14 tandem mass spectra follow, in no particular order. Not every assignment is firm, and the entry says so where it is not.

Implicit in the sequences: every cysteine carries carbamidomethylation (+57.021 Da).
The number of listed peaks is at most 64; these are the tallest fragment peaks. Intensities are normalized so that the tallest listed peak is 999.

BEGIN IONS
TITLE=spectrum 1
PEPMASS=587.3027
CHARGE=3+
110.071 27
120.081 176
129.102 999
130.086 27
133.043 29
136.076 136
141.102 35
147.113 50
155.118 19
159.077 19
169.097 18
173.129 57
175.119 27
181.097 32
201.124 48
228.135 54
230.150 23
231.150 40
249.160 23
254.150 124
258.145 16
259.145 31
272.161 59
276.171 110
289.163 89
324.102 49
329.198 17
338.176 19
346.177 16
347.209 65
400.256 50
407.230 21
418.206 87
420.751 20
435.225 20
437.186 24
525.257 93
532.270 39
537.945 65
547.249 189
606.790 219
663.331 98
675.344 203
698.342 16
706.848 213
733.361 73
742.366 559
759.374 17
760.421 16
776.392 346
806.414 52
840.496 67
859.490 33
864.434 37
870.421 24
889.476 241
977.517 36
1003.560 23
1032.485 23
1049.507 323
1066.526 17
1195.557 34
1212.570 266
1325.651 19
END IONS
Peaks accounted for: y1 +R (175.119), y3 +GG (289.163), y4 +E (418.206), y5 +E (547.249), y6 +K (675.344), y6^2 (338.176), y7 +T (776.392), y8 +L (889.476), y9 +C (1049.507), y9^2 (525.257), y10 +Y (1212.570), y10^2 (606.790), y11 +I (1325.651), y11^2 (663.331), y12^2 +S (706.848), y13^2 +A (742.366), y14^2 +K (806.414), y14^3 (537.945), b2 +FK (276.171), b3 +A (347.209), b7 (870.421), y9-17 (1032.485), y13-18^2 (733.361), b2-17 (259.145), b3-18 (329.198), internal-AS (159.077), internal-SI-28 (173.129), internal-SI (201.124), internal-TK (230.150), internal-ASI-18 (254.150), internal-KE (258.145), internal-ASI (272.161), internal-YC (324.102), internal-KASI (400.256), internal-ASIY (435.225), internal-IYC (437.186), imm. F (120.081), imm. C(cam) (133.043), imm. Y (136.076)
What it could be:
- FKASIYCLTKEEGGR selected as M+1 | very high
Modified residues: only the fixed ones; Molecular formula: C77H123N21O24S; Bond coverage: 13 of 14; Precursor neutral mass: 1758.886 Da (M+1 peak)

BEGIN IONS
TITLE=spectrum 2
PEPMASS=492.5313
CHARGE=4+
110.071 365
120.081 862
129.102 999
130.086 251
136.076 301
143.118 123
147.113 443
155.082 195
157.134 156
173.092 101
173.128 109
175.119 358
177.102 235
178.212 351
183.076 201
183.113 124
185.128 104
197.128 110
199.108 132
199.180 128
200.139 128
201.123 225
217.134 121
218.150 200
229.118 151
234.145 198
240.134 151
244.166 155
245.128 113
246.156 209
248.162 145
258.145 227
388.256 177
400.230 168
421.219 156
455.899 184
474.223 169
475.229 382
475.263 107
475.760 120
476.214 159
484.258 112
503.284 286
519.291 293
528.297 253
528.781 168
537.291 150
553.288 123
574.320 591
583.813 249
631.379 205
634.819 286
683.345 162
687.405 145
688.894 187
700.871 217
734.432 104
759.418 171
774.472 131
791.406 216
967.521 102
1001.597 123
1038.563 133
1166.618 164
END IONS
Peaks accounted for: y1 +K (147.113), y2 +A (218.150), y4 +GI (388.256), y5 +N[Deamidated] (503.284), y6 +A (574.320), y7 +I (687.405), b2 +EV (229.118), b8 (967.521), b9 +A (1038.563), b10 +Q (1166.618), b10^2 (583.813), y1-18 (129.102), y1-17 (130.086), y2-18 (200.139), b8-18^2 (475.263), a2 (201.123), b8-18^2 M+1 (475.760)
What it could be:
- EVKRPELDAQIIAN[Deamidated]GIAK selected as M+1 | very high
Modified residues: deamidation on N14; Molecular formula: C86H148N24O28; Bond coverage: 10 of 17; Precursor neutral mass: 1966.096 Da (M+1 peak)

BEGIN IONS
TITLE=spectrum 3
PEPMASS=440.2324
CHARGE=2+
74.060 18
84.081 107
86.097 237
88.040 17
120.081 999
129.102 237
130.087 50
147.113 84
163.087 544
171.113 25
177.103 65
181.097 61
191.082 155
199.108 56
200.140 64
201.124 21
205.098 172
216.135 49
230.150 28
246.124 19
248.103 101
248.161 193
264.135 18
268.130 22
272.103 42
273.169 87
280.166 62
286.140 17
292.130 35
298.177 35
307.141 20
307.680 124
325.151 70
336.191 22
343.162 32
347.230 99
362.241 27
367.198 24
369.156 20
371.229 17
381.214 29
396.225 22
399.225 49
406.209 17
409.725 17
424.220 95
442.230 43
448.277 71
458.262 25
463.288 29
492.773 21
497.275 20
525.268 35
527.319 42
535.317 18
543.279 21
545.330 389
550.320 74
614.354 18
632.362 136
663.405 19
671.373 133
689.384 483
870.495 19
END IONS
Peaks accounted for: y1 +K (147.113), y2 +T (248.161), y3 +V (347.230), y4 +T (448.277), y5 +P (545.330), y5^2 (273.169), y6 +S (632.362), y7 +G (689.384), y1-18 (129.102), y1-17 (130.087), y2-18 (230.150), y5-18 (527.319), y6-18 (614.354), y6-18^2 (307.680), y7-18 (671.373), y7-18^2 (336.191), internal-PT-28 (171.113), internal-PT-18 (181.097), internal-PT (199.108), internal-TV (201.124), internal-SPT-18 (268.130), internal-PTV-18 (280.166), internal-SPT (286.140), internal-PTV (298.177), internal-GSPT (343.162), internal-PTVT (399.225), imm. T (74.060), imm. K-17 (84.081), imm. F (120.081)
What it could be:
- [Acetyl]-FGSPTVTK selected as M+1 | high
Modified residues: acetylation on the N-terminus; Molecular formula: C40H63N9O13; Bond coverage: 7 of 7; Precursor neutral mass: 878.450 Da (M+1 peak)

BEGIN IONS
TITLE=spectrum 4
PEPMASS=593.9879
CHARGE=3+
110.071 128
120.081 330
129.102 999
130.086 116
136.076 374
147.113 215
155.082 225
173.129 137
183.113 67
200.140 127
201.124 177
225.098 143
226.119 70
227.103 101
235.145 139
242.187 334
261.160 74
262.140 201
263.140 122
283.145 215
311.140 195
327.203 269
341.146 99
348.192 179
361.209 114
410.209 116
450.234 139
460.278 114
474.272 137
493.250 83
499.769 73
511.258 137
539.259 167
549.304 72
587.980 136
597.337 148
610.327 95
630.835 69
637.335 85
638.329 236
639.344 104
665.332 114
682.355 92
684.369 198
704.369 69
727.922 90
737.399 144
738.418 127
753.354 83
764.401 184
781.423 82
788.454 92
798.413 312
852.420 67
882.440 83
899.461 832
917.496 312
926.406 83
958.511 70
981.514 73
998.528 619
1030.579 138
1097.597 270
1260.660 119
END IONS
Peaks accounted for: none made
What it could be: none found
Precursor neutral mass: 1778.942 Da

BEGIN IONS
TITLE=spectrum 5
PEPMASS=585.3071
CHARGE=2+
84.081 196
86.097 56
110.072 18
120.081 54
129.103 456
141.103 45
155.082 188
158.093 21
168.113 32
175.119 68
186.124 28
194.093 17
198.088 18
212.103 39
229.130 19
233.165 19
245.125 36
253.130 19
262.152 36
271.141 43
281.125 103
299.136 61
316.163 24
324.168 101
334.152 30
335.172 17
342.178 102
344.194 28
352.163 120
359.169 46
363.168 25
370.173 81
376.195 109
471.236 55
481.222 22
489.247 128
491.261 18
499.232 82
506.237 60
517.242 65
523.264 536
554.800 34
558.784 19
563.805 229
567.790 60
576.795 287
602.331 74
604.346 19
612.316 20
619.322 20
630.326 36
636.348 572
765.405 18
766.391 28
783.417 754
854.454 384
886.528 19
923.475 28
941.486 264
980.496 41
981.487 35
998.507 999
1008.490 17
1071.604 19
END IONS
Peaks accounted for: none made
What it could be: no reliable match
Precursor neutral mass: 1168.600 Da

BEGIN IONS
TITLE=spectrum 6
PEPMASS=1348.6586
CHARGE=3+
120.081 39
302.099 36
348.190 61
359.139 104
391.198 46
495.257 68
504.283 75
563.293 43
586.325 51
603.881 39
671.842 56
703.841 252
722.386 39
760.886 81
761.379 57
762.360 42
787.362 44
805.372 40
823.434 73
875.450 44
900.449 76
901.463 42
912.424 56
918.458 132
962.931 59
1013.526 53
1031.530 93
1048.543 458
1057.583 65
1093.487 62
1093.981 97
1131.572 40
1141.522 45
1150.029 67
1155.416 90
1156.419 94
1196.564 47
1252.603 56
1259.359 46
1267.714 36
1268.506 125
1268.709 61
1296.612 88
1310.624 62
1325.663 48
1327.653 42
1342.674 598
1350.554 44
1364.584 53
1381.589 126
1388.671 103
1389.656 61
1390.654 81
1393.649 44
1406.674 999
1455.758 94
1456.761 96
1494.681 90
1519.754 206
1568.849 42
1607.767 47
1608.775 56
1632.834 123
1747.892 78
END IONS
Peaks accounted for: none made
What it could be: no peptide assigned
Precursor neutral mass: 4042.954 Da

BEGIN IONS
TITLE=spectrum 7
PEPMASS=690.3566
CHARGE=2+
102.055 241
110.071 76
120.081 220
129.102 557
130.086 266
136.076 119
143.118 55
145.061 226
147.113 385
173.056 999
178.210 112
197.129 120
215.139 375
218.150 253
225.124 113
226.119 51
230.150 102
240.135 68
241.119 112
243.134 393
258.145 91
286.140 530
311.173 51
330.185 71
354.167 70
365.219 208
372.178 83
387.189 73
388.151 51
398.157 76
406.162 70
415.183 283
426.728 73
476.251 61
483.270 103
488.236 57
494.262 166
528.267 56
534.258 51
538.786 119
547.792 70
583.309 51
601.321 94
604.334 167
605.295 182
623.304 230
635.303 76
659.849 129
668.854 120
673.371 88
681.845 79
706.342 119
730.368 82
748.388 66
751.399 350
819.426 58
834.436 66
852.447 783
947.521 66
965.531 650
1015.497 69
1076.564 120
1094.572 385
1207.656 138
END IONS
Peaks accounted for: y1 +K (147.113), y2 +A (218.150), y3 +F (365.219), y4 +E (494.262), y5 +E (623.304), y6 +K (751.399), y7 +T (852.447), y7^2 (426.728), y8 +L (965.531), y8^2 (483.270), y9 +E (1094.572), y9^2 (547.792), y10 +L (1207.656), y10^2 (604.334), y1-18 (129.102), y1-17 (130.086), y4-18 (476.251), y5-18 (605.295), y7-18 (834.436), y8-18 (947.521), y9-18 (1076.564), y9-18^2 (538.786), internal-LT-18 (197.129), internal-LT (215.139), internal-LE-18 (225.124), internal-TK (230.150), internal-KE-18 (240.135), internal-LE (243.134), internal-KE (258.145), internal-KEE (387.189), internal-EEF-18 (388.151), internal-EEF (406.162), internal-TKEE (488.236), internal-KEEF (534.258), imm. E (102.055), imm. F (120.081)
What it could be:
- [Acetyl]-ELELTKEEFAK selected as M+1 | high
Modified residues: acetylation on the N-terminus; Molecular formula: C62H99N13O22; Bond coverage: 10 of 10; Precursor neutral mass: 1378.699 Da (M+1 peak)

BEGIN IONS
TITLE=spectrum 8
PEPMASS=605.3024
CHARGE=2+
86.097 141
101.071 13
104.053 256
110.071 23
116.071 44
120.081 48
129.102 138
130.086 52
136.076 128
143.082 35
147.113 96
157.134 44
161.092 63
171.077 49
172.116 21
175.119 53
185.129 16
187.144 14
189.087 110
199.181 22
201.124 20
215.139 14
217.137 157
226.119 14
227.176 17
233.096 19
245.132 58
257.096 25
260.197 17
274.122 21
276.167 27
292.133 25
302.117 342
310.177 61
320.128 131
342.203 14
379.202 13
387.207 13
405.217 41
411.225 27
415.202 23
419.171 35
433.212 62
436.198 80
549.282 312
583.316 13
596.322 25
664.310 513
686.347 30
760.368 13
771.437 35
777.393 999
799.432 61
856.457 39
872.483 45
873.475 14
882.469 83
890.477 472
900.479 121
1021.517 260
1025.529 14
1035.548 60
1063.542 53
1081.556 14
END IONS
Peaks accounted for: none made
What it could be: unknown
Precursor neutral mass: 1208.590 Da

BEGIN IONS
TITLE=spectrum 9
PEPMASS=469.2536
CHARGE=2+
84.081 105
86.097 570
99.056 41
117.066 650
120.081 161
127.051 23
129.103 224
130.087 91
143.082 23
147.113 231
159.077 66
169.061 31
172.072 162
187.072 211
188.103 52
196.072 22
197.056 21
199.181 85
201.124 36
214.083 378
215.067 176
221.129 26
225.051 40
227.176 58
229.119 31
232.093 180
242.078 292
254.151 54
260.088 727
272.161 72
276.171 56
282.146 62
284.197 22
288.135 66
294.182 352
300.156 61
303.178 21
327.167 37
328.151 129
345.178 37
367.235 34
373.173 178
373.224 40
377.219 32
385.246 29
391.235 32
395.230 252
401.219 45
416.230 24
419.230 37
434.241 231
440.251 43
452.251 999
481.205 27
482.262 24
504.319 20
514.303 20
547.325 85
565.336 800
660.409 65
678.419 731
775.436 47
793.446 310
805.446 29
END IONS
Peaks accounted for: none made
What it could be: no peptide assigned
Precursor neutral mass: 936.493 Da

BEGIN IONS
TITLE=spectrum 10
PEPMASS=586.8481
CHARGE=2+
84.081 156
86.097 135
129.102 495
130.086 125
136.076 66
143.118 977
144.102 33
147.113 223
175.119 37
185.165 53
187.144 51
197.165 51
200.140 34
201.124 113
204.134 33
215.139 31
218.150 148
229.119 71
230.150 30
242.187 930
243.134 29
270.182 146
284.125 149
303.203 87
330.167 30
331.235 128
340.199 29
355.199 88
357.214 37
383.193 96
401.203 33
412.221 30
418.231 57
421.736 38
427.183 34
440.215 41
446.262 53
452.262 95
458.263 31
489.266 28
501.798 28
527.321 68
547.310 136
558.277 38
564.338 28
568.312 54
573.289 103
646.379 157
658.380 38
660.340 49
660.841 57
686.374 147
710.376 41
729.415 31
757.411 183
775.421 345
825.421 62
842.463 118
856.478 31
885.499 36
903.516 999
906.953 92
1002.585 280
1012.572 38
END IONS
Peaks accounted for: y1 +K (147.113), y3 +AL (331.235), y4 +N[Deamidated] (446.262), b2 +KL (242.187), b3 +D (357.214), b7 (842.463), b7^2 (421.736), y1-18 (129.102), y1-17 (130.086), imm. K-17 (84.081), imm. L/I (86.097)
What it could be:
- KLDEIKN[Deamidated]ALK | high
- KLDEIKN[Deamidated]LAK | very low
Two adjacent residues could be the other way round.
Modified residues: deamidation on N7; Molecular formula: C52H93N13O17; Error: +0.3 ppm; Bond coverage: 5 of 9; Precursor neutral mass: 1171.682 Da

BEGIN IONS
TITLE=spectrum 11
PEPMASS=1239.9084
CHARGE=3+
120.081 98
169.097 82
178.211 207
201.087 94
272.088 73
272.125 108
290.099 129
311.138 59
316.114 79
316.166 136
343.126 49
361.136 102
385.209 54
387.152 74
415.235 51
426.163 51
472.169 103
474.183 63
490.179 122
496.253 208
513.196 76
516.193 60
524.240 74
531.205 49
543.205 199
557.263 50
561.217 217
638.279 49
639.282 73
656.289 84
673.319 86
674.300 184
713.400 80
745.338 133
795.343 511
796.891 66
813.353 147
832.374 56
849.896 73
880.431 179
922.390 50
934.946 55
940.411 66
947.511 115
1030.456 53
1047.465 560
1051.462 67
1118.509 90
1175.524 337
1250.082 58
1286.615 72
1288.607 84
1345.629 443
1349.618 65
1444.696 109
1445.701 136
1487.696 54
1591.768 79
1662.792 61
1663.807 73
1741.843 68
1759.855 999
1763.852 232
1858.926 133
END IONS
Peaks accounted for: y4 (496.253), y6 +W[Oxidation]D (813.353), y8 +PH (1047.465), y8^2 (524.240), y9 +A (1118.509), y10 +G (1175.524), y11 +L (1288.607), y12 +G (1345.629), y12^2 (673.319), y13 +V (1444.696), y14 +F (1591.768), y15 +A (1662.792), y16 +P (1759.855), y16^2 (880.431), y17 +V (1858.926), b3 +SSD (290.099), b4 +A (361.136), b5 +E (490.179), b6 +A (561.217), b7 +L (674.300), b8 +A (745.338), b9 +S (832.374), y6-18 (795.343), y16-18 (1741.843), b3-18 (272.088), b4-18 (343.126), b5-18 (472.169), b6-18 (543.205), b7-18 (656.289), internal-PA (169.097), internal-AE (201.087), internal-AEA (272.125), internal-YF (311.138), internal-DAE (316.114), internal-PAF (316.166), internal-AEAL (385.209), internal-DAEA (387.152), internal-FVPA (415.235), imm. F (120.081), y13 M+1 (1445.701), y15 M+1 (1663.807)
What it could be:
- SSDAEALASSVSDN[Deamidated]GGVYFVPAFVGLGAPHW[Oxidation]DSYAR selected as M+1 | moderate
- SSDAEALASSVSDNGGVYFVPAFVGLGAPHW[Oxidation]DSYAR selected as M+2 | very low
A deamidated peptide is hard to tell from a heavier isotope of the unmodified one.
Precursor neutral mass: 3716.703 Da (M+1 peak)

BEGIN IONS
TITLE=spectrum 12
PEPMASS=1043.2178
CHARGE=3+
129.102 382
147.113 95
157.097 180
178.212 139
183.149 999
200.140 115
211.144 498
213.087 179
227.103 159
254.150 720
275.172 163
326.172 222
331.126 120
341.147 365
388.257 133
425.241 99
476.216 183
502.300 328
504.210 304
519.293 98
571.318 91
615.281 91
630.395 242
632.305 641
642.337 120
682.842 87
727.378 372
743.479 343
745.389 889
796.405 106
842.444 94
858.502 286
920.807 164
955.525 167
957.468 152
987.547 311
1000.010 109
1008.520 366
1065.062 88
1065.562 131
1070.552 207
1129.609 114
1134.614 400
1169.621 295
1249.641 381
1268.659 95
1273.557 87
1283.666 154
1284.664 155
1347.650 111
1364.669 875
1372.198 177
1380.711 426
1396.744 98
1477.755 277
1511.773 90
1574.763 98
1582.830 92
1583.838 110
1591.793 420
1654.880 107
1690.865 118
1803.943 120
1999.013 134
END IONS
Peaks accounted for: none made
What it could be: unidentified
Precursor neutral mass: 3126.632 Da

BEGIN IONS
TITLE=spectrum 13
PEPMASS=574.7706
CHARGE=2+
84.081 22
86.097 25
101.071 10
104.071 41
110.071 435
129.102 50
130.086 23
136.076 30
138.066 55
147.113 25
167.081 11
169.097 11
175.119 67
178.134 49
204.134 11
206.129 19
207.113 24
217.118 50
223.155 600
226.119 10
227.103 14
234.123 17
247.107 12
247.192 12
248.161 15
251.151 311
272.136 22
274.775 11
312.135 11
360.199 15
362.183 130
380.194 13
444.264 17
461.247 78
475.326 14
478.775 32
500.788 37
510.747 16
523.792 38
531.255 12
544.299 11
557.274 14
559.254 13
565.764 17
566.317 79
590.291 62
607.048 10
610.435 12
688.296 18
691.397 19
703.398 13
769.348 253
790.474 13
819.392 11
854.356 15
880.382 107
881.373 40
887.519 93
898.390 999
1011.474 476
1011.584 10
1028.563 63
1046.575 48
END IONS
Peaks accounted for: none made
What it could be: no reliable match
Precursor neutral mass: 1147.527 Da

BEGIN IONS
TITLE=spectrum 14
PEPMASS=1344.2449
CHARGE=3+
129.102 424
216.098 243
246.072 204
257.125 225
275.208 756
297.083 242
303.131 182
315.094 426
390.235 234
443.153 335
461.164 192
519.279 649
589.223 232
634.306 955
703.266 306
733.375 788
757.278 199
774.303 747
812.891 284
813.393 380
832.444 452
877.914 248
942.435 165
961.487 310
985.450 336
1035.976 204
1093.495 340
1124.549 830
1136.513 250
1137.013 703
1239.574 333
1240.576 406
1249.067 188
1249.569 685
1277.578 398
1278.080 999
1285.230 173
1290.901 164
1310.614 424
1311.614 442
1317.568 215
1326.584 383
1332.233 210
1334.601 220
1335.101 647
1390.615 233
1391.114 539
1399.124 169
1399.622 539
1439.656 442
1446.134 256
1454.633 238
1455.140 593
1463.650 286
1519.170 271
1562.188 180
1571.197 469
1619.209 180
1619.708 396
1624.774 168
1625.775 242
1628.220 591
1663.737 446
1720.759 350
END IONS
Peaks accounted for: y2 +KK (275.208), y3 +D (390.235), y4 +E (519.279), y5 +D (634.306), y6 +V (733.375), y7 +V (832.444), y8 +E (961.487), y9 +Y (1124.549), y10 +D (1239.574), y11 +A (1310.614), y12 +E (1439.656), y14 +GK (1624.774), y14^2 (812.891), y17^2 +SEE (985.450), y18^2 +T (1035.976), y19^2 +N[Deamidated] (1093.495), y20^2 +S (1137.013), y22^2 +PQ (1249.569), y23^2 +G (1278.080), y24^2 +N (1335.101), y25^2 +E (1399.622), y26^2 +Q (1463.650), y28^2 +SQ (1571.197), y29^2 +N (1628.220), y30^2 +A (1663.737), y31^2 +N (1720.759), b4 (461.164), b5 +Q (589.223), b6 +N (703.266), b7 +A (774.303), y1-18 (129.102), y22-18^2 (1240.576), y24-17^2 (1326.584), y25-18^2 (1390.615), y25-17^2 (1391.114), y26-18^2 (1454.633), y26-17^2 (1455.140), y27-17^2 (1519.170), y28-18^2 (1562.188), y29-18^2 (1619.209), y29-17^2 (1619.708), b4-18 (443.153), b7-17 (757.278), internal-SQ (216.098), internal-QQ (257.125), y14^2 M+1 (813.393), y11 M+1 (1311.614), y14 M+1 (1625.775)
What it could be:
- [Acetyl]-DSSQ[Deamidated]QNANSQQENGPQSN[Deamidated]TSEEGKEADYEVVDEDKK selected as M+2 | moderate
- [Acetyl]-DSSQ[Deamidated]QNANSQQENGPQSNTSEEGKEADYEVVDEDKK selected as M+3 | very low
Precursor neutral mass: 4029.713 Da (M+2 peak)

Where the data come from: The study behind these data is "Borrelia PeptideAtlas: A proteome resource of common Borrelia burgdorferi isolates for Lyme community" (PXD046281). Sample organism: Borreliella burgdorferi.